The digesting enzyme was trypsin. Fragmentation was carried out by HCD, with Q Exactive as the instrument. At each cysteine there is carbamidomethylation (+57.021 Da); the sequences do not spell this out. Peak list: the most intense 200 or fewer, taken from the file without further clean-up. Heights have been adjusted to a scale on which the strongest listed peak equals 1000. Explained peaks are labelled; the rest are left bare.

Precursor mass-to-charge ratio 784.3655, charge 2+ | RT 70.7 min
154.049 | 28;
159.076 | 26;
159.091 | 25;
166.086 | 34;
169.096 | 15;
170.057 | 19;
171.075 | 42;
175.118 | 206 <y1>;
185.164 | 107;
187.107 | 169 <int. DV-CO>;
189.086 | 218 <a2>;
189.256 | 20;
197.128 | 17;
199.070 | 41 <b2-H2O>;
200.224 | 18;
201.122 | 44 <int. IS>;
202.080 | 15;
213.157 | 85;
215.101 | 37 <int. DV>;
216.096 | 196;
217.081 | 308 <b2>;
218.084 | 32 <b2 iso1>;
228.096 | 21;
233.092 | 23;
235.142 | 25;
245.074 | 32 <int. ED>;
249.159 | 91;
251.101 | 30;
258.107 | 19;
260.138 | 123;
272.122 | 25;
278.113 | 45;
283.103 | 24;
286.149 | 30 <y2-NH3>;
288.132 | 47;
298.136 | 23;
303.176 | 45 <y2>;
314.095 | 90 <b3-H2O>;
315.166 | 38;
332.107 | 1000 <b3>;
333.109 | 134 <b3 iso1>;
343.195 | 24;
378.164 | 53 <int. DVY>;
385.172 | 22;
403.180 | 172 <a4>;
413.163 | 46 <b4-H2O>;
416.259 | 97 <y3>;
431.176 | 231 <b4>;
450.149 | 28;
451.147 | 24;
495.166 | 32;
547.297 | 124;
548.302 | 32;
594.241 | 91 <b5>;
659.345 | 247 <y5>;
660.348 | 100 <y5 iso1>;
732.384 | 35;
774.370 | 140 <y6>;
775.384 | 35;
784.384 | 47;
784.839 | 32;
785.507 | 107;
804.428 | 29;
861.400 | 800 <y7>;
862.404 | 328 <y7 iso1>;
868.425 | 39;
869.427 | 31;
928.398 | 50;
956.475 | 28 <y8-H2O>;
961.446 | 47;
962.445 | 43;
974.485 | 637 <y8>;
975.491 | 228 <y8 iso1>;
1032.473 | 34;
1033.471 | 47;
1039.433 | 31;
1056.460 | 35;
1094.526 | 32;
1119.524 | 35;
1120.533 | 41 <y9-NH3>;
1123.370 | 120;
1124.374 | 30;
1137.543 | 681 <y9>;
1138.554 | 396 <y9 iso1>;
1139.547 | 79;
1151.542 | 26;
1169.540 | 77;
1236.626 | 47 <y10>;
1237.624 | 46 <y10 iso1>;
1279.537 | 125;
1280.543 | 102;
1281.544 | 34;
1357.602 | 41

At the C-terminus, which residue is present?
That is arginine (R).

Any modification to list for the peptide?
No modifications to list.

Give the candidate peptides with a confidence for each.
{"SEDVYISDNELQR": "99%"}

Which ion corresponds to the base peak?
m/z 332.107 is due to b3, that is, the first 3 residues (SED), charge 1+.

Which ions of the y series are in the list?
y1, y2, y3, y5, y6, y7, y8, y9 and y10.

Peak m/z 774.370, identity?
The annotation at m/z 774.370 is y6, which stands for the last 6 residues (DNELQR), charge 1+.